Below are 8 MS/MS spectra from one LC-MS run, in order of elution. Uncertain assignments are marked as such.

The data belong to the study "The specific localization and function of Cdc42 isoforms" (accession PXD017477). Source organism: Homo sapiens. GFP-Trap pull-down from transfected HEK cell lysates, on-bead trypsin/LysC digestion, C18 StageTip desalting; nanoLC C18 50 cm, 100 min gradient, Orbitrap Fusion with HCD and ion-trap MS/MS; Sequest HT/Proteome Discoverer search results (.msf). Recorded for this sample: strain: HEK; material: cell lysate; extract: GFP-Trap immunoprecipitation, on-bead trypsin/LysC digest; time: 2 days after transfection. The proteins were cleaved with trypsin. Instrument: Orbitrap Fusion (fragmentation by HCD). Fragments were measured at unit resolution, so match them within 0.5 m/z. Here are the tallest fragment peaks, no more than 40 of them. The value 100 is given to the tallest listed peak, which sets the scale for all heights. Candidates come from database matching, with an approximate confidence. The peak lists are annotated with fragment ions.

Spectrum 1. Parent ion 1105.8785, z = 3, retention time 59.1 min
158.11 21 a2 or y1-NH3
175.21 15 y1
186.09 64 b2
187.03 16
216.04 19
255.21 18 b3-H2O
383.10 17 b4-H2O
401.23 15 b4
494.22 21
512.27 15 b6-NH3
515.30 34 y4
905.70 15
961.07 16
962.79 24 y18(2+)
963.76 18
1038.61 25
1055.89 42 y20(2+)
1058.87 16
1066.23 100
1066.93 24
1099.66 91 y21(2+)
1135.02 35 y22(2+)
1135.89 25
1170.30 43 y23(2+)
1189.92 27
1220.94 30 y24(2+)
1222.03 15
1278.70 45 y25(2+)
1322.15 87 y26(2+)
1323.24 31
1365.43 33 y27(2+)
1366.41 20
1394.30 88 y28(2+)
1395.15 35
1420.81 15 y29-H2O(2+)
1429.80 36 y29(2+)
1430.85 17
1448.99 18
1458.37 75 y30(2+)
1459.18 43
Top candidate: NASQGAGSSDTAASGESTGSGQ(deam)RPPTIVLDLQVR [35%]; none of these [65%]

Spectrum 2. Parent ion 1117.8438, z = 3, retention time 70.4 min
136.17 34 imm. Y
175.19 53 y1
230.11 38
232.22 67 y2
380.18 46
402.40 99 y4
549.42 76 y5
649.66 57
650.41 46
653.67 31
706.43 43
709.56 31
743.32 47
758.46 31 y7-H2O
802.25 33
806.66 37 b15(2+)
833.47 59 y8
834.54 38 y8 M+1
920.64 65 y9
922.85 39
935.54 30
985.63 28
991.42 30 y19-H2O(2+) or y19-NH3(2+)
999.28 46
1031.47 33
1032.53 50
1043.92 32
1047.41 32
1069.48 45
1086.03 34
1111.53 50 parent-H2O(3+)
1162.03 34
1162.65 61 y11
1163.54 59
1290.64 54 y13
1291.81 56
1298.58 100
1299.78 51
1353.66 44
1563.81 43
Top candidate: LGTDKCDNSSMSLQMGYTQGANQSGQVFGLGR selected as M+1 [40%]; LGTDKCDN[+0.9840]SSMSLQMGYTQGANQSGQVFGLGR [35%]; none of these [25%]

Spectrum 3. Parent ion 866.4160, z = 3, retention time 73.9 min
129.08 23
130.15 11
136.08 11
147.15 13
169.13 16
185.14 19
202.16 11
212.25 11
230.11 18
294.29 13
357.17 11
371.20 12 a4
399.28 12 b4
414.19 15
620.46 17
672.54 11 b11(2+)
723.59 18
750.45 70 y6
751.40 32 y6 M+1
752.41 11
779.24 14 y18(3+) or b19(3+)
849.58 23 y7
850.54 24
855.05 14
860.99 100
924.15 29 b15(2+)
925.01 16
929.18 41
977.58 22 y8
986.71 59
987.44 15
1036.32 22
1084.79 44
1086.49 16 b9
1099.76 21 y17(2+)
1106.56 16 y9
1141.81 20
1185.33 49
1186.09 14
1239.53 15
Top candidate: GGFHEDQWEKEFEKVPLFMSR selected as M+1 [90%]
Taxon: Homo sapiens

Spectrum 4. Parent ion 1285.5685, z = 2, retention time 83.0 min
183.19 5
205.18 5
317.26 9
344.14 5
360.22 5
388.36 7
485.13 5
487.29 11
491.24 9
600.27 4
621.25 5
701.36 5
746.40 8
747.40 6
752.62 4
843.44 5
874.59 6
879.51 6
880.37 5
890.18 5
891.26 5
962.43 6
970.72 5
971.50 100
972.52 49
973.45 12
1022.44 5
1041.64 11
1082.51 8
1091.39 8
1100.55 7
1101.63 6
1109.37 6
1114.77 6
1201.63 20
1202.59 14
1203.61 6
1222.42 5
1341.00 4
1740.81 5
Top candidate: not identified

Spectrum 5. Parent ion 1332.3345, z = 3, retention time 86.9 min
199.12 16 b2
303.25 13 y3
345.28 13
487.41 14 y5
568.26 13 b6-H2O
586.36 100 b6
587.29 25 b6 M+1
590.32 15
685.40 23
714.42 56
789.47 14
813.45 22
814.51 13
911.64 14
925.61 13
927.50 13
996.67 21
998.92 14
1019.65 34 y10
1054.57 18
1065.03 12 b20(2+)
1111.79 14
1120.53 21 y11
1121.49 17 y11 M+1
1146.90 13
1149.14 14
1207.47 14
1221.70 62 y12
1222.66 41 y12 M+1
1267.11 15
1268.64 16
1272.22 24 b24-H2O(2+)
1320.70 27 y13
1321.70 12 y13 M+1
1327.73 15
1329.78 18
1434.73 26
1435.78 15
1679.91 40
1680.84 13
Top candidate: VVGQTTPESFEKAPQVTESIESSELVTTCQAETLAGVK selected as M+1 [60%]; none of these [40%]

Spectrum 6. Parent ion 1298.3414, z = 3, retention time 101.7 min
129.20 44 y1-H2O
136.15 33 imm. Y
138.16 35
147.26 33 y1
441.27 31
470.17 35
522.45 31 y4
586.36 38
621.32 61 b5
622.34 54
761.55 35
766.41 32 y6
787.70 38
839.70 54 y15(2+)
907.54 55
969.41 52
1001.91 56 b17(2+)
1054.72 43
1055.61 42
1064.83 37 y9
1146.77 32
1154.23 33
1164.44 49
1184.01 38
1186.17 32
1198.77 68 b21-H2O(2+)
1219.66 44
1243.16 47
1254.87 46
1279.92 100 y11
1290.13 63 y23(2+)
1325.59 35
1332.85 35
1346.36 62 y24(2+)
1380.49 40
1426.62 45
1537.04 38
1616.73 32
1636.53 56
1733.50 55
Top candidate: VTEKYPELQNLPQ(deam)ELFAVDPTTVSQGLKDEVLYK [60%]; VTEKYPELQN(deam)LPQELFAVDPTTVSQGLKDEVLYK [5%]; VTEKYPELQ(deam)NLPQELFAVDPTTVSQGLKDEVLYK [5%]; none of these [30%]

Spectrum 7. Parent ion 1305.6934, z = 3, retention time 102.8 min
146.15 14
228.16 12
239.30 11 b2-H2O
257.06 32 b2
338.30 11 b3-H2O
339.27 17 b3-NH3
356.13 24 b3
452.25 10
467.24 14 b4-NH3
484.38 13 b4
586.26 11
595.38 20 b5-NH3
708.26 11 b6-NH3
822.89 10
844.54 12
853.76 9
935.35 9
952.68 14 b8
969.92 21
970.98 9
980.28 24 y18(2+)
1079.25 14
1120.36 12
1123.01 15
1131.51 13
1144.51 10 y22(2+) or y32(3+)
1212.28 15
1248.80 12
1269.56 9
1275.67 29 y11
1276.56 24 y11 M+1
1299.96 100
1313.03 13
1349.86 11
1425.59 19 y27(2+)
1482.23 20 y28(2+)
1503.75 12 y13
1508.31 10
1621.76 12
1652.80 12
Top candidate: QQVQQLQVLLLQAHGGTLPGSITVEPSENLQSLMEK selected as M+1 [40%]; QQVQQLQVLLLQ(deam)AHGGTLPGSITVEPSENLQSLMEK [20%]; QQVQQLQVLLLQAHGGTLPGSITVEPSEN(deam)LQSLMEK [10%]; QQVQQLQVLLLQAHGGTLPGSITVEPSENLQ(deam)SLMEK [5%]; none of these [25%]

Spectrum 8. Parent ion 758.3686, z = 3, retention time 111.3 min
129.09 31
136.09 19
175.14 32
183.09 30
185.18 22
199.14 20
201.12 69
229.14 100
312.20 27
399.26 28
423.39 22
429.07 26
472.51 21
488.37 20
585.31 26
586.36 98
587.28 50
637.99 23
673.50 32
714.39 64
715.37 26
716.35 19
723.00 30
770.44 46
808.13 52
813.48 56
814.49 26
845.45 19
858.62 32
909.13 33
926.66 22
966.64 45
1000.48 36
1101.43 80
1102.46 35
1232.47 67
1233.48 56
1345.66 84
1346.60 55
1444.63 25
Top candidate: unassigned